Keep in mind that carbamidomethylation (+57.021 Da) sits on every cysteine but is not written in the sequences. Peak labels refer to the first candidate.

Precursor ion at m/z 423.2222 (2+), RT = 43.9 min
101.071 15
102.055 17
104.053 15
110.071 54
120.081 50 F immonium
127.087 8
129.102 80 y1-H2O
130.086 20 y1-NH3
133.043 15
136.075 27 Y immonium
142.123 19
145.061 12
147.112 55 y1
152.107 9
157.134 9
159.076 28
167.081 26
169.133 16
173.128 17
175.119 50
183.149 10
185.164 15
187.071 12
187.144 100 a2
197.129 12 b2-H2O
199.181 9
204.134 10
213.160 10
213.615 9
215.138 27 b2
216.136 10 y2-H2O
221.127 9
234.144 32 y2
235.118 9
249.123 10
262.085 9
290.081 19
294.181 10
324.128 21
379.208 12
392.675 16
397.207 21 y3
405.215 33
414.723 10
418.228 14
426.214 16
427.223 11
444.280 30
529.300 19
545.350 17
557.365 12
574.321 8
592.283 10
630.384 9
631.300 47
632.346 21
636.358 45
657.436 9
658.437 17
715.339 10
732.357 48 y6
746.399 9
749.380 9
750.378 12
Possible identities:
1. LTSFYSK | very high, 99%
Molecular formula: C40H60N8O12 | Calculated mass: 844.4331 Da | Error: -3.8 ppm | Intensity explained: 36% | Bonds covered: 5 of 6 | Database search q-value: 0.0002 | Stretches of unproven order: S3-F4

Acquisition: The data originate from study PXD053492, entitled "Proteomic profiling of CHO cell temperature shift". The material is from Cricetulus griseus. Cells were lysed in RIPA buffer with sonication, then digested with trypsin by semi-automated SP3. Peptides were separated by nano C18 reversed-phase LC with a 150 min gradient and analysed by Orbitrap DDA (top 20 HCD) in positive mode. Digestion protease: trypsin. Instrument: Orbitrap Eclipse, HCD.